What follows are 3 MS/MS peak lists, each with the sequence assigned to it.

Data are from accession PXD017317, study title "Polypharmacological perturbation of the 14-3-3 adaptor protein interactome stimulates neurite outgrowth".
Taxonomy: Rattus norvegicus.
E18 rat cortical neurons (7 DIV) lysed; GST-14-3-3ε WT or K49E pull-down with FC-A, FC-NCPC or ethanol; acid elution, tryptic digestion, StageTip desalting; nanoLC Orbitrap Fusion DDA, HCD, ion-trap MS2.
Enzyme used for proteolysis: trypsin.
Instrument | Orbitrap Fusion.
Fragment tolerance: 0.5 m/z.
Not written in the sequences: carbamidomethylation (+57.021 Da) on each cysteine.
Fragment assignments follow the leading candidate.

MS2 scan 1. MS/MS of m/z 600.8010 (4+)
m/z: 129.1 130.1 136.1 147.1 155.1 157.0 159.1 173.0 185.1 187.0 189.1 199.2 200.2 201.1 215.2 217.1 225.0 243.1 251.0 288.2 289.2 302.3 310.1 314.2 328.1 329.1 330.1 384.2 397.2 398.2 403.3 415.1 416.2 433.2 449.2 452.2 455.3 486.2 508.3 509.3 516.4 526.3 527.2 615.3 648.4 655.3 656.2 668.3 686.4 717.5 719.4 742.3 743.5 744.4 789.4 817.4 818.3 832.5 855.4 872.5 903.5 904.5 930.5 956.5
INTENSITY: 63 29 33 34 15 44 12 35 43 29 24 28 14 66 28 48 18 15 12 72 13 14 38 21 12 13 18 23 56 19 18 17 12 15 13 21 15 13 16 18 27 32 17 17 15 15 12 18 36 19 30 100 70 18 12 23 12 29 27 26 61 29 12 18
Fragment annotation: 147.1 (y1 +K); 310.1 (y2 +Y); 397.2 (y3 +S); 199.2 (y3 2+); 526.3 (y4 +E); 655.3 (y5 +E); 328.1 (y5 2+); 742.3 (y6 +S); 855.4 (y7 +L); 956.5 (y8 +T); 185.1 (b2 +LA); 384.2 (b4 +KA); 455.3 (b5 +A); 717.5 (b7 +FD); 832.5 (b8 +D); 903.5 (b9 +A); 452.2 (b9 2+); 129.1 (y1-H2O); 509.3 (y4-NH3 or b10 2+); 136.1 (Y immonium); 398.2 (y3 iso1); 904.5 (b9 iso1)
ID: LAKAAFDDAIAELDTLSEESYK
Confidence: almost certain, 99%
Calculated mass: 2399.1744 Da
Matched intensity: 43%
Stretches of unproven order: L1-A2, K3-A4, F6-D7, I10-D14

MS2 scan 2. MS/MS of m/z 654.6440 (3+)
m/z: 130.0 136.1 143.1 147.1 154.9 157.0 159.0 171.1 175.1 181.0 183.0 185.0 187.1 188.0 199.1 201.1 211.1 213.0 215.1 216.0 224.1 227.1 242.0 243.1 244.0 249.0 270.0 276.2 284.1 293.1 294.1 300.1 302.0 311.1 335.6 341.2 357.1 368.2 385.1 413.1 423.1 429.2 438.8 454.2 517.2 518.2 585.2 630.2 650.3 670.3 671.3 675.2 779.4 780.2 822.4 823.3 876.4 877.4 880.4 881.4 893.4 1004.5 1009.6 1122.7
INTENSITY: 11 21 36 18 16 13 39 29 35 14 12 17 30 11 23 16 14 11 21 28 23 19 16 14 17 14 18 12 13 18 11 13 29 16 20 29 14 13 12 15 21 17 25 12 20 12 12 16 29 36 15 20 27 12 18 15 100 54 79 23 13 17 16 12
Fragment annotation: 175.1 (y1 +R); 423.1 (y3 +TF); 650.3 (y5 +NL); 779.4 (y6 +E); 876.4 (y7 +P); 438.8 (y7 2+); 1004.5 (y9 +GA); 216.0 (b2 +SQ); 517.2 (b5 +DAD); 630.2 (b6 +L); 385.1 (b4-NH3); 780.2 (y6 iso1); 877.4 (y7 iso1)
ID: SQDADLPGSSGAPENLTFR
Confidence: almost certain, 99%
Calculated mass: 1960.9126 Da
Matched intensity: 29%
Stretches of unproven order: S1-Q2, D3-D5, P7-S10, G11-A12, N15-L16, T17-F18

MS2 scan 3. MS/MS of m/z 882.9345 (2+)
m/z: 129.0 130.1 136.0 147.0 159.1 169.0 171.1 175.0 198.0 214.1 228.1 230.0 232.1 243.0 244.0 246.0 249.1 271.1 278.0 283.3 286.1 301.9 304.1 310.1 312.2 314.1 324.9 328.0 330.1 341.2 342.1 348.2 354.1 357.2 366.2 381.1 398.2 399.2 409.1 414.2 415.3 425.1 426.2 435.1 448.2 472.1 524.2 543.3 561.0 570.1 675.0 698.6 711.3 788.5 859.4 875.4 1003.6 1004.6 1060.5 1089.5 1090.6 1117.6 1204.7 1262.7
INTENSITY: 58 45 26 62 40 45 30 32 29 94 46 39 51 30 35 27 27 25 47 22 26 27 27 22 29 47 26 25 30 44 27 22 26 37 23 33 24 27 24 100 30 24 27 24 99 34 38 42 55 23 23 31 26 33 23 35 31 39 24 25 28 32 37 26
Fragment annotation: 278.0 (y2 +MK); 448.2 (y4 +GL); 788.5 (y8); 859.4 (y9 +A); 1003.6 (y11 +SG); 1060.5 (y12 +G); 1117.6 (y13 +G); 1204.7 (y14 +S); 675.0 (y16 2+ +SG); 175.0 (b2 +SS); 232.1 (b3 +G); 129.0 (y1-H2O); 543.3 (y5-H2O); 214.1 (b3-H2O); 399.2 (b6-H2O); 147.0 (y1 or a2); 561.0 (b8 or y5)
ID: SSGAGGSGSGGSGAGGLIGLMK
Confidence: almost certain, 99%
Calculated mass: 1763.8472 Da
Matched intensity: 34%
Stretches of unproven order: A4-G6, S7-G8, S12-G13, G15-I18, G19-L20, M21-K22